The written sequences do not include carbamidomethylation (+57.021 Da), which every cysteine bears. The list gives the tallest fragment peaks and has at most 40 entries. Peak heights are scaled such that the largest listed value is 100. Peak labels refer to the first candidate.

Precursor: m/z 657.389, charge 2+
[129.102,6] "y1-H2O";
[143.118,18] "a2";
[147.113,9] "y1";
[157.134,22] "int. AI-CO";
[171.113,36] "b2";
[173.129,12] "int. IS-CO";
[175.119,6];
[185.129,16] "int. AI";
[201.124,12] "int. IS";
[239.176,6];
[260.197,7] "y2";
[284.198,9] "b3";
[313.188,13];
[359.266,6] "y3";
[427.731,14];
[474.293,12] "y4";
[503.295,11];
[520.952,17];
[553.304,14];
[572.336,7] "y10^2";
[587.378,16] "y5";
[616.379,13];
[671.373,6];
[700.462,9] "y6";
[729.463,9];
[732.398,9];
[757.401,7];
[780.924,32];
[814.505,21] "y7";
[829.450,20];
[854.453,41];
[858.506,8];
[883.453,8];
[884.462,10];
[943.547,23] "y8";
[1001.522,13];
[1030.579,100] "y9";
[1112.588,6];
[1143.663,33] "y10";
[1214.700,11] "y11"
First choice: VAISENLLDVIK
Posterior probability: 99%
Calculated mass: 1312.7602 Da
Explained intensity: 60%
Cleavages seen: 11 of 11
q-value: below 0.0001
Measured neutral mass: 1312.763 Da
Residues the ladder does not order: none

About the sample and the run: This one is from Cricetulus griseus. Sample conditions: strain: CHO-K1GS (non-antibody producing); material: cell pellet; medium: CD FortiCHO with 4 mM L-glutamine; treatment: cycloheximide before harvest; dose: 100 µg/ml for 5 min; time: 96 h (exponential phase). The proteins underwent trypsin digestion. Recorded with HCD fragmentation (instrument: Orbitrap Eclipse).